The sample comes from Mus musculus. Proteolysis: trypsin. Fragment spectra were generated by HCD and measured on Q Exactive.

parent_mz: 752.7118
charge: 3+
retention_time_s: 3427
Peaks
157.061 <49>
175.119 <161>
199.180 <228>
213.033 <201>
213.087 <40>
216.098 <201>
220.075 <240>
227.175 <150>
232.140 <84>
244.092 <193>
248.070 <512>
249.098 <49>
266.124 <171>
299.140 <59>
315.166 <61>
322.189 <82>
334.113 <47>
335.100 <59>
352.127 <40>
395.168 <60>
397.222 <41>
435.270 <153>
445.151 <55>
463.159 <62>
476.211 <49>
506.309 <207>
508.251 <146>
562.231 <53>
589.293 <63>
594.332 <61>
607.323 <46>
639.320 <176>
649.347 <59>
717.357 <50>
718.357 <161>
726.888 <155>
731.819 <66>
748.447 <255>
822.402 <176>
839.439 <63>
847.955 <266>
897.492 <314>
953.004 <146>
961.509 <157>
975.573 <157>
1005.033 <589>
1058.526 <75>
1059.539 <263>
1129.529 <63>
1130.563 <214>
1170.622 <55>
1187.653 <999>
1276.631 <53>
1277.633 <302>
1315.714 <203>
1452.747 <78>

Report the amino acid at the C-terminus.
It is arginine (R).

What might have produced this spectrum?
1. SC(+57.02)SQVLEHQPDNIK(+114.04)ALFR (confident)

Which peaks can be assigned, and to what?
- y(1), 175.119
- y(2), 322.189
- y(3), 435.270
- y(4), 506.309
- y(5), 748.447
- y(7), 975.573
- y(9), 1187.653
- y(9)²⁺, 594.332
- y(10), 1315.714
- y(11), 1452.747
- y(11)²⁺, 726.888
- y(13)²⁺, 847.955
- y(14)²⁺, 897.492
- y(15)²⁺, 961.509
- y(16)²⁺, 1005.033
- b(2), 248.070
- b(3), 335.100
- b(4), 463.159
- b(5), 562.231
- y(9)-NH3, 1170.622
- y(10)-H2O²⁺, 649.347
- y(13)-NH3²⁺, 839.439
- y(15)-NH3²⁺, 953.004
- b(4)-H2O, 445.151
- a(2), 220.075
- PD internal, 213.087
- SQ internal, 216.098
- HQ internal, 266.124
- SQV internal, 315.166
- EHQ internal, 395.168
- LEHQ internal, 508.251

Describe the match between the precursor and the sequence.
The mass error is +0.8 ppm, as the calculated m/z is 752.7112.

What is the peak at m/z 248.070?
m/z 248.070: b(2), the first 2 residues (SC), charge 1+.